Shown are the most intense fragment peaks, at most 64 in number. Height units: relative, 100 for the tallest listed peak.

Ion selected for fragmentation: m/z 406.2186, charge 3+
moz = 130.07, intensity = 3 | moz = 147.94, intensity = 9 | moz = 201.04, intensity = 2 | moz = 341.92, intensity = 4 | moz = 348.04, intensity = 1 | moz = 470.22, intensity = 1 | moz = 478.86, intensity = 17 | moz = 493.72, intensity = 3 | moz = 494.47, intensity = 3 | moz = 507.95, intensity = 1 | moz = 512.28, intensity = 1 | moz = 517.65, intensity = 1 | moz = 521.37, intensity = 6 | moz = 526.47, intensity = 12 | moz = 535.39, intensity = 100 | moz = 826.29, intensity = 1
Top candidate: DKKQLIDDLE
Confidence in the match: 0.60
Fragment assignments:
130.07,y1-H2O
147.94,y1
478.86,b8++
526.47,b9-H2O++
535.39,b9++

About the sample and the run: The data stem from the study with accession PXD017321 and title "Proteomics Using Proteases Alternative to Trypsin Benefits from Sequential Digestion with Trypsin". organism=Schizosaccharomyces pombe OY26. The sample: strain: oy26; material: whole cell lysate; extract: in-gel digest with AspN. Peptides were produced with Asp-N as the protease. Peptides were fragmented with CID and the spectra were recorded on LTQ Orbitrap Elite. Fragment m/z values are accurate only to about 0.5.